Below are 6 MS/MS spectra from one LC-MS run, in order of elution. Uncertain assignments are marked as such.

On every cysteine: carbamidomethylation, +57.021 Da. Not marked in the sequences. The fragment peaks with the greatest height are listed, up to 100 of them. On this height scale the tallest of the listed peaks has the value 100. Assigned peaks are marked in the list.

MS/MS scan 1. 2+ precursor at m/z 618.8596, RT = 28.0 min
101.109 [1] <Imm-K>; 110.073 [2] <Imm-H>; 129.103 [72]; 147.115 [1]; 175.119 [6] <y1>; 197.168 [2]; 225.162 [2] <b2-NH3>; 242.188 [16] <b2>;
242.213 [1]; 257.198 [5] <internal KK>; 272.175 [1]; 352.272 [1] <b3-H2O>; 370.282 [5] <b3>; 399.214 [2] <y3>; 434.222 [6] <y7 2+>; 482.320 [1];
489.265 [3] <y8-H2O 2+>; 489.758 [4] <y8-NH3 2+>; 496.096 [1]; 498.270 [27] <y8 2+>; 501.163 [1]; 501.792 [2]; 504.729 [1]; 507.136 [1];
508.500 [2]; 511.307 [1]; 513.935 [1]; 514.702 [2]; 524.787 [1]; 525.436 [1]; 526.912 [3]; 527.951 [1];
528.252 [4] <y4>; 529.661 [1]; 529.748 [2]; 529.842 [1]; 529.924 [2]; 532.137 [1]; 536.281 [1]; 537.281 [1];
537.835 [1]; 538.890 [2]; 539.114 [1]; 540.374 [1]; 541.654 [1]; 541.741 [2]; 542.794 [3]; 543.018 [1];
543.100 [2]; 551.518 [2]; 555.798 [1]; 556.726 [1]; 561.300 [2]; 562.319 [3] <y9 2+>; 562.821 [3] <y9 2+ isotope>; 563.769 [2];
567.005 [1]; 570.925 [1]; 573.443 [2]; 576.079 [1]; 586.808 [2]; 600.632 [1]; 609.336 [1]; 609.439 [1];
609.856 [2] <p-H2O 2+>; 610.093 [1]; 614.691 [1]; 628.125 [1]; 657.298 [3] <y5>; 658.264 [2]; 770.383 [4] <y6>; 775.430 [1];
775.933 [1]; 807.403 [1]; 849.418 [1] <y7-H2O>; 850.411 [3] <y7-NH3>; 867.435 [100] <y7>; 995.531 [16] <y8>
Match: LKKPLEESHR
How sure: very strong
Not ruled out: n/a
Mods: none
Error: +4.9 ppm
Intensity explained: 59%
Bond coverage: 8 of 9
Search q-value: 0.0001
Precursor neutral mass: 1235.705 Da

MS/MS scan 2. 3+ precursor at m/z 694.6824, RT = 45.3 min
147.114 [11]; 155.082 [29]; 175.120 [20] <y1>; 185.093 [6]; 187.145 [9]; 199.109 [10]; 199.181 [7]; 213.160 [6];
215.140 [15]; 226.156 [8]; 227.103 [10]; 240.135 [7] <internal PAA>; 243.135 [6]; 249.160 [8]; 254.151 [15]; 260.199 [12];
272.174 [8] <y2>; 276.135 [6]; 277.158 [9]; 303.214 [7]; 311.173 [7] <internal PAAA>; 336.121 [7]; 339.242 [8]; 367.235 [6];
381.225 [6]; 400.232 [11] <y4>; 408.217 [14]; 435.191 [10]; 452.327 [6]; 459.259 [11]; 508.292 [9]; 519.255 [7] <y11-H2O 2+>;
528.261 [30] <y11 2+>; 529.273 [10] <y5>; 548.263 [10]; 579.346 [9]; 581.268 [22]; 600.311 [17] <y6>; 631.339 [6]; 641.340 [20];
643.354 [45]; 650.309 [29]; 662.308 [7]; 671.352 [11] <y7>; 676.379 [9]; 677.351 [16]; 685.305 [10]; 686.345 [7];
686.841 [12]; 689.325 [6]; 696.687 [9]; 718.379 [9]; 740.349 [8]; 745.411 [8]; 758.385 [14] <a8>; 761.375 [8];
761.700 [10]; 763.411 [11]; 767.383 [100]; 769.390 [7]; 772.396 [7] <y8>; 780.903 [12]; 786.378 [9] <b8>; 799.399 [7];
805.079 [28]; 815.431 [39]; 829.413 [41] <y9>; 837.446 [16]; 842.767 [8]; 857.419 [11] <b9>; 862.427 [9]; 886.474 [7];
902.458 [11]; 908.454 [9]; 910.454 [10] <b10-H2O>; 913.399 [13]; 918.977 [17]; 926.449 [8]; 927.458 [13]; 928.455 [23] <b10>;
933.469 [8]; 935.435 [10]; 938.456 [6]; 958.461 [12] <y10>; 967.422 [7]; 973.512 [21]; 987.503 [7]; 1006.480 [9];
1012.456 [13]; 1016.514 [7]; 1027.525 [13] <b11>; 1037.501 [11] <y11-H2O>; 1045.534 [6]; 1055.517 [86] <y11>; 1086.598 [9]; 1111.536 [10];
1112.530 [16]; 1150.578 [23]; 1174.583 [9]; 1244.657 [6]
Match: FSQGPTPAAAVPEGTAAEGAPR
How sure: very strong
Not ruled out: n/a
Mods: none
Error: +3.6 ppm
Intensity explained: 27%
Bond coverage: 13 of 21
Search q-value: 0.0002
Precursor neutral mass: 2081.025 Da

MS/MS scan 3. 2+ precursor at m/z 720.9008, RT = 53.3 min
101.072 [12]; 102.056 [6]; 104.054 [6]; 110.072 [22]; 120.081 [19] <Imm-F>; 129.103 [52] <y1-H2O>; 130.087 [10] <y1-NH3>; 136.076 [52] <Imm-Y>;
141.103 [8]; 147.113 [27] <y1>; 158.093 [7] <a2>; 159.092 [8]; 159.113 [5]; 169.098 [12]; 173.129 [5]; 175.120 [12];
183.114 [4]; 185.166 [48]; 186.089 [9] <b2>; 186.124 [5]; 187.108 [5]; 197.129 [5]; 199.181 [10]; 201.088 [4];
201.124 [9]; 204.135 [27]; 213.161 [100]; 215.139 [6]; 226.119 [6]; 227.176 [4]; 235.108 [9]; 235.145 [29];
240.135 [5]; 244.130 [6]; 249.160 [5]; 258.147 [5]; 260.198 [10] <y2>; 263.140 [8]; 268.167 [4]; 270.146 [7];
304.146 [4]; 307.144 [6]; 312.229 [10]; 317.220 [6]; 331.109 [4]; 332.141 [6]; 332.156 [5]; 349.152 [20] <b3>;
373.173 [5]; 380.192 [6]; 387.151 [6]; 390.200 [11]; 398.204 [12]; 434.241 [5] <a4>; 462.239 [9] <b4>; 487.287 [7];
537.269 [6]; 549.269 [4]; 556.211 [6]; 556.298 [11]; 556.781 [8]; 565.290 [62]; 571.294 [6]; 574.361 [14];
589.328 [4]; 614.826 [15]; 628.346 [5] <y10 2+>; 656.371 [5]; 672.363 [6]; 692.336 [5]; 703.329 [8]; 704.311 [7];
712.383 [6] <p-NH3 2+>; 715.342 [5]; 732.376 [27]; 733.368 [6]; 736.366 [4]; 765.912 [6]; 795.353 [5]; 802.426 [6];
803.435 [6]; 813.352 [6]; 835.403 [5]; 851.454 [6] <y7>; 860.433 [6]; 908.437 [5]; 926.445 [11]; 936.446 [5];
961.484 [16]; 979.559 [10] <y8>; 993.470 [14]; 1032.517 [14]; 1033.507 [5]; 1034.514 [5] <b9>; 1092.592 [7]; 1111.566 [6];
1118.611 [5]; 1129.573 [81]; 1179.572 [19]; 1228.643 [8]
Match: NAYIKDDTLFLK
How sure: strong
Not ruled out: n/a
Mods: none
Error: +14.6 ppm
Intensity explained: 21%
Bond coverage: 7 of 11
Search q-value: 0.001
Precursor neutral mass: 1439.787 Da

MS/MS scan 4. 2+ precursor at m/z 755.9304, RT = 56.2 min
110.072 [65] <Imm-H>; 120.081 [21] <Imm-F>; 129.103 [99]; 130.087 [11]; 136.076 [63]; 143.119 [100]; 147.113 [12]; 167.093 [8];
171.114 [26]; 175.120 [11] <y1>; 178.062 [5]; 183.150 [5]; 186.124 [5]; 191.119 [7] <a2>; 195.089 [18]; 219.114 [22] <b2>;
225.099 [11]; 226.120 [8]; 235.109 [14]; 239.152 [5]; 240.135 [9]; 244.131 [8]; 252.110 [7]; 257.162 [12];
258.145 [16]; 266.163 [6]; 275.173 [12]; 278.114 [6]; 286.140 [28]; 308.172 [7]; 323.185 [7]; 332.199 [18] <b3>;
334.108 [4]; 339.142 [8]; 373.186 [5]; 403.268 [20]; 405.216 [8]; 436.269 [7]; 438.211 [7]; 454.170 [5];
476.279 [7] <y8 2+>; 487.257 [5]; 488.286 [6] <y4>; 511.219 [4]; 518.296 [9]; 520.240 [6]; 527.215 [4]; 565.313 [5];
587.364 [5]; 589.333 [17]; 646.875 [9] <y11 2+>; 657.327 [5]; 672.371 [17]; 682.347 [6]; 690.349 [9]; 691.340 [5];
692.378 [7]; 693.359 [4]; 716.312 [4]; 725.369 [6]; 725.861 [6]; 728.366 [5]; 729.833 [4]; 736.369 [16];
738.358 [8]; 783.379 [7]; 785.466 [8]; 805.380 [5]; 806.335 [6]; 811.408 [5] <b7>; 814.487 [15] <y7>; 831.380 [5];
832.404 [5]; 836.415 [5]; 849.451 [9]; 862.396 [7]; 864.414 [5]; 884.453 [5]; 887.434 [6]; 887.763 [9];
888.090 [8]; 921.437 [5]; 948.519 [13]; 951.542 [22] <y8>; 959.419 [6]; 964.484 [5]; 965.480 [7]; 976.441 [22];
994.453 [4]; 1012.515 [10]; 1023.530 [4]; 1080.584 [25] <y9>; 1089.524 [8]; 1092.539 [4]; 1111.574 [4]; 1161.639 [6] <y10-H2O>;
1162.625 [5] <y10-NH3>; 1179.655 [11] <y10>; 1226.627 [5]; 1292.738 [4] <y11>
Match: AFLVEHNLVLAER
How sure: very strong
Not ruled out: n/a
Mods: none
Error: +10.5 ppm
Intensity explained: 22%
Bond coverage: 8 of 12
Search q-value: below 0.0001
Precursor neutral mass: 1509.846 Da

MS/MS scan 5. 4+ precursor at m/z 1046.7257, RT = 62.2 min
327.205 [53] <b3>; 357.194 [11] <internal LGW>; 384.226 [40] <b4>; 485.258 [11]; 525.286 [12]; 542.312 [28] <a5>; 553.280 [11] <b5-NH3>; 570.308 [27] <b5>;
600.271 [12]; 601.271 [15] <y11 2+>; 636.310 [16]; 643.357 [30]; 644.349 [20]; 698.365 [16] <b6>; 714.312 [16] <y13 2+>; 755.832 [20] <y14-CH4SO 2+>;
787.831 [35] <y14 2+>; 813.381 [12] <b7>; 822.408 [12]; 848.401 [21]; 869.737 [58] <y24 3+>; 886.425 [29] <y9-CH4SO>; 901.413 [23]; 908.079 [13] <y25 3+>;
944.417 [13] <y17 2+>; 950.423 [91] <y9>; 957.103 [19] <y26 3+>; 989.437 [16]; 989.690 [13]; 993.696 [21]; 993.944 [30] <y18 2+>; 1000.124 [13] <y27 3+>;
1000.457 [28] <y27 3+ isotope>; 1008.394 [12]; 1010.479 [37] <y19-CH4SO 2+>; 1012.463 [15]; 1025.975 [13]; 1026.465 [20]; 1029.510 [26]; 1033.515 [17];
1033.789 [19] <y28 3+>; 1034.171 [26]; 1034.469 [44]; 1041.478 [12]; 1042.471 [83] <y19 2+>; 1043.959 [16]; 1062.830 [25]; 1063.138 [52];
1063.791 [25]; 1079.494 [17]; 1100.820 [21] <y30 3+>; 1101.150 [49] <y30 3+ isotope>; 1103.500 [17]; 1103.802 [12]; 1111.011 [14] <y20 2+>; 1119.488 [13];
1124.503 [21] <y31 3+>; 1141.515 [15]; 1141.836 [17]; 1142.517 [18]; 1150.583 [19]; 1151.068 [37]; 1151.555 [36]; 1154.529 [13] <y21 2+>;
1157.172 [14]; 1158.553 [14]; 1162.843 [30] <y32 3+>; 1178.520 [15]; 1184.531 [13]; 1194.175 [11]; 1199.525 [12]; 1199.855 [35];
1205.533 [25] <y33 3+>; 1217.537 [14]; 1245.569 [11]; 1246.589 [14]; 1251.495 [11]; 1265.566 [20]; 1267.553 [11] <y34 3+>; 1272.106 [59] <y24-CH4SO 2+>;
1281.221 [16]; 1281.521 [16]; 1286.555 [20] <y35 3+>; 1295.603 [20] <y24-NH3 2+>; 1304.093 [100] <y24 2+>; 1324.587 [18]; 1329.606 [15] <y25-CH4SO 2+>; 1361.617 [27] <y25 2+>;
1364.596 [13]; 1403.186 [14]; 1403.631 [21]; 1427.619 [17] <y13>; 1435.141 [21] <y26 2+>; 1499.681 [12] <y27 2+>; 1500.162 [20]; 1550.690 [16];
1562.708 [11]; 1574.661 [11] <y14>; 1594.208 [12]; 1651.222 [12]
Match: NVLGWQDANSTEFDPTTSHPVVVDM[Oxidation]PEHNPGQM[Oxidation]GGTMR
How sure: moderate
Not ruled out: NVLGWQDANSTEFDPTTSHPVVVDM[Oxidation]PEHNPGQMGGTM[Oxidation]R, very weak
Too few site-determining ions to place the modification firmly.
Precursor neutral mass: 4182.874 Da

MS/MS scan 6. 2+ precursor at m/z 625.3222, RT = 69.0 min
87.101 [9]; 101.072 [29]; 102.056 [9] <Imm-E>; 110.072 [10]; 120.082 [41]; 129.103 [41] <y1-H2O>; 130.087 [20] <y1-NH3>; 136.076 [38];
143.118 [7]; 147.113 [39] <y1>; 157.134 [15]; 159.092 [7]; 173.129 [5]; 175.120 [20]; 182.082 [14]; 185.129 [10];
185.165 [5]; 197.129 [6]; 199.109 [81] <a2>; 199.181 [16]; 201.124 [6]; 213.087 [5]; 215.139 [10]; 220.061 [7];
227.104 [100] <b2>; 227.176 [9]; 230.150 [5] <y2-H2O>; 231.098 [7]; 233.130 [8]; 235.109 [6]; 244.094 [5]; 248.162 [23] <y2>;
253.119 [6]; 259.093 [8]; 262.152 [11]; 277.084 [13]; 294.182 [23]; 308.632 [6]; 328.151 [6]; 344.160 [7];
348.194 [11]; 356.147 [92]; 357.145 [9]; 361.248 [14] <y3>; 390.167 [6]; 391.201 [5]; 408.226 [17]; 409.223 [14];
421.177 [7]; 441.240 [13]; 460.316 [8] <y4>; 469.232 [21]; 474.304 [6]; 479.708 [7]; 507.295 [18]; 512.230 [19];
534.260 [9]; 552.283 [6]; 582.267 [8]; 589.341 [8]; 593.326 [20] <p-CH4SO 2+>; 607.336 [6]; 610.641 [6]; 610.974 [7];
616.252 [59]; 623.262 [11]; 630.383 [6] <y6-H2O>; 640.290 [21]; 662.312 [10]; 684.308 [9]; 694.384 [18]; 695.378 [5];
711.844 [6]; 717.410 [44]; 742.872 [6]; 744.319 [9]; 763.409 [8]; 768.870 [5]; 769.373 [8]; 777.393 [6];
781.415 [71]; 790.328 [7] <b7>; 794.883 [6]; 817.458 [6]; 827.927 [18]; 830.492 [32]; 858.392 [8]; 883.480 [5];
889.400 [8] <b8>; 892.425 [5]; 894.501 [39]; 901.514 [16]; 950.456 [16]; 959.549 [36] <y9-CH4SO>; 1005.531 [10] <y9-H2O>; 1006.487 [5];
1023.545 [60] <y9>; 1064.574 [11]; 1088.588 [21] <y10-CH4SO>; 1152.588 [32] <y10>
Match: PEM[Oxidation]DLSTVITK
How sure: very weak
Not ruled out: EPM[Oxidation]DLSTVITK, very weak
The order of two neighbouring residues is in doubt.
Precursor neutral mass: 1248.630 Da

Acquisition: Material from Homo sapiens was analysed. Recorded for this sample: strain: HEK293T; material: cells; genotype: overexpression of Flag-tagged human RIPK1; treatment: anti-Flag pull-down of Flag-RIPK1; extract: anti-Flag immunoprecipitate, in-gel tryptic digest. The peptides come from proteins digested with trypsin. Instrument used: Orbitrap Fusion. Fragmentation used: HCD.